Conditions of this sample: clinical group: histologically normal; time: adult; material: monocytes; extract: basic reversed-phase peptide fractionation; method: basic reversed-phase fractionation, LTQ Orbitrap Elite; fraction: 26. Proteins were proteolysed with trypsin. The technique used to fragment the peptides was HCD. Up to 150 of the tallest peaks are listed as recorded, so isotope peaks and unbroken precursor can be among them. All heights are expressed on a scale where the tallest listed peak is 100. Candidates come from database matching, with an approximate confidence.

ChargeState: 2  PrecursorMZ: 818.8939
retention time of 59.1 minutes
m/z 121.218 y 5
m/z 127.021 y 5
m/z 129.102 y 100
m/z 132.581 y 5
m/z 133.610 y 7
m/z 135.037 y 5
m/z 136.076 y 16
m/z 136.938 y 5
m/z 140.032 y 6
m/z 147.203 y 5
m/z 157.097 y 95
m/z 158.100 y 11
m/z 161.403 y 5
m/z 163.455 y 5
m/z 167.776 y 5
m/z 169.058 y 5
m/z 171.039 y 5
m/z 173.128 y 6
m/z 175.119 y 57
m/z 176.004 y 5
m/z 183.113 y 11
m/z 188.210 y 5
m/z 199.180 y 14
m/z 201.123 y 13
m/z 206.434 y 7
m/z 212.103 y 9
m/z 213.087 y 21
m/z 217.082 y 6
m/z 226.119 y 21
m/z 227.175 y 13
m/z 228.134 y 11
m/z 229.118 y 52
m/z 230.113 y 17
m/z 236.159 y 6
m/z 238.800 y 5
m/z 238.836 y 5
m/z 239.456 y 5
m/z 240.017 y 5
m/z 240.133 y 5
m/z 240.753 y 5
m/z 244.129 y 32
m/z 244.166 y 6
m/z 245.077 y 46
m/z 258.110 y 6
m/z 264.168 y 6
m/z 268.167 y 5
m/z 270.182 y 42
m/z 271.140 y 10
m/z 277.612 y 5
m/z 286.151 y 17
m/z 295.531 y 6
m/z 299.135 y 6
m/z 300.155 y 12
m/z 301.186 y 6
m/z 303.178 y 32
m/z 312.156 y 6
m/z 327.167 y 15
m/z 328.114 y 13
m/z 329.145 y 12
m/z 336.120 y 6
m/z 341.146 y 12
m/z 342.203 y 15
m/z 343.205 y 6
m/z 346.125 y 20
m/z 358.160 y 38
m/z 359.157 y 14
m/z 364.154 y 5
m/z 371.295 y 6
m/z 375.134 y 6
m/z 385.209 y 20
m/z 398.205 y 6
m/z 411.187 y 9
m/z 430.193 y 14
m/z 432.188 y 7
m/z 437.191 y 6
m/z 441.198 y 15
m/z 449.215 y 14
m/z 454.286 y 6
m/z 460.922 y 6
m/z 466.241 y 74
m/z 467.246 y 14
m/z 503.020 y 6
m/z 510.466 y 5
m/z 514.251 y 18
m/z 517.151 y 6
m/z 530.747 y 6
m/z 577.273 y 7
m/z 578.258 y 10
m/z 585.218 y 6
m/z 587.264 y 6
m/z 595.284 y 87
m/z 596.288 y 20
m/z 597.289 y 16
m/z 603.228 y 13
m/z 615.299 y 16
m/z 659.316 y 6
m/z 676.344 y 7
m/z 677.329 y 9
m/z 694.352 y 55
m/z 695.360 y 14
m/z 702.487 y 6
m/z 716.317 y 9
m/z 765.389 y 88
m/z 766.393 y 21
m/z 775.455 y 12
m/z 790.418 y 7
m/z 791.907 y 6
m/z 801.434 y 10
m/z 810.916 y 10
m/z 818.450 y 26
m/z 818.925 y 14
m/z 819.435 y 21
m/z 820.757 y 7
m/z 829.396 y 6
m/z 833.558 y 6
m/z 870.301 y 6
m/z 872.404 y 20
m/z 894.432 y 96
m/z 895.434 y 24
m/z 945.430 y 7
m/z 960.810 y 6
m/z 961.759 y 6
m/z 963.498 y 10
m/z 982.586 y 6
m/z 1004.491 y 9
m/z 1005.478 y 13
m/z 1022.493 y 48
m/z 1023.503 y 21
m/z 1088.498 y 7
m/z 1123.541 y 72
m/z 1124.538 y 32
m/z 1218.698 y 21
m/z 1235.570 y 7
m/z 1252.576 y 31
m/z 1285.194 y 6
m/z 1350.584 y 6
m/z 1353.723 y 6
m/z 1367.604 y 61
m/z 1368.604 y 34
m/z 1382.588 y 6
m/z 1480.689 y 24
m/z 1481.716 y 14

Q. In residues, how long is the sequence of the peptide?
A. The peptide is 13 residues long.

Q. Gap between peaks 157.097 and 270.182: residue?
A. With a residue mass of 113.084, leucine or isoleucine (L/I) matches the gap of 113.085.

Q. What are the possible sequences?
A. (carb)-ILDETQEAVEYQR
Probability correct: 0.99
Lower-ranked matches: -

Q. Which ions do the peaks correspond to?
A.
175.119 → y1 +R
303.178 → y2 +Q
466.241 → y3 +Y
595.284 → y4 +E
694.352 → y5 +V
765.389 → y6 +A
894.432 → y7 +E
1022.493 → y8 +Q
1123.541 → y9 +T
1252.576 → y10 +E
1367.604 → y11 +D
1480.689 → y12 +L
157.097 → b1 +(carb)-I
270.182 → b2 +L
385.209 → b3 +D
514.251 → b4 +E
615.299 → b5 +T
872.404 → b7 +QE
286.151 → y2-NH3
449.215 → y3-NH3
577.273 → y4-H2O
578.258 → y4-NH3
676.344 → y5-H2O
677.329 → y5-NH3
1350.584 → y11-NH3
129.102 → a1
201.123 → internal LD-CO
212.103 → internal TQ-H2O
217.082 → internal DE-CO
229.118 → internal LD
230.113 → internal TQ
245.077 → internal DE
258.110 → internal QE
300.155 → internal EAV
328.114 → internal DET-H2O
329.145 → internal QEA
341.146 → internal ETQ-H2O
346.125 → internal DET
358.160 → internal LDE
359.157 → internal ETQ
430.193 → internal TQEA
136.076 → imm Y
158.100 → b1 M+1
467.246 → y3 M+1
596.288 → y4 M+1
597.289 → y4 M+2
695.360 → y5 M+1
766.393 → y6 M+1
895.434 → y7 M+1
1023.503 → y8 M+1
1124.538 → y9 M+1
1368.604 → y11 M+1

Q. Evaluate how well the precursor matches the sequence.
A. Calculated m/z 818.8943 implies an error of -0.5 ppm.

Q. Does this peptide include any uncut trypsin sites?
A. No, none.

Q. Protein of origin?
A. Charged multivesicular body protein 6 (CHMP6, Q96FZ7), residues 126 to 138.